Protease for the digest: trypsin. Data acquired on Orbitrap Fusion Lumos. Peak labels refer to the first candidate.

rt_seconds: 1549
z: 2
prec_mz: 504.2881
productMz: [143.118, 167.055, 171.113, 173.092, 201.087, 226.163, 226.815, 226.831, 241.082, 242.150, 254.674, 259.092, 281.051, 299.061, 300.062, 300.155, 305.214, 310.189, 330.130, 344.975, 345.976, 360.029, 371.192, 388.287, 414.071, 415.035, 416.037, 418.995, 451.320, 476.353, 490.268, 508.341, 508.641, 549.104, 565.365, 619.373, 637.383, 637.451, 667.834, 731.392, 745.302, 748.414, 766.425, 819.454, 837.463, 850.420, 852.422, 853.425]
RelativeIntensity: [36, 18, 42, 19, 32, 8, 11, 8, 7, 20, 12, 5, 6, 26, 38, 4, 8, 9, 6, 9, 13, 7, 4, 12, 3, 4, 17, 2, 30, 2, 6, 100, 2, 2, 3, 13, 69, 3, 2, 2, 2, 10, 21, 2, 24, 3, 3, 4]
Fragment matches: y1 +K[+304.2071] at 451.320, y2 +G at 508.341, y3 +E at 637.383, y4 +E at 766.425, y5 +A at 837.463, b2 +AV at 171.113, b3 +A at 242.150, b4 +E at 371.192, y3-18 at 619.373, y4-18 at 748.414, y5-18 at 819.454, a2 at 143.118, internal AE-28 at 173.092, internal AE at 201.087, internal EE-18 at 241.082, internal EE at 259.092, internal VAE at 300.155, internal AEE at 330.130, tag ion at 305.214
Shortlist: {"AVAEEGK[+304.2071]": 0.98}
Calculated monoisotopic mass: 1006.5620 Da
Error: -0.3 ppm
Bond coverage: 5 of 6
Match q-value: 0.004
From protein: Disulfide interchange protein (Bd0789, Q6MPQ8)
Protein's organism: Bdellovibrio bacteriovorus
Observed mass: 1006.562 Da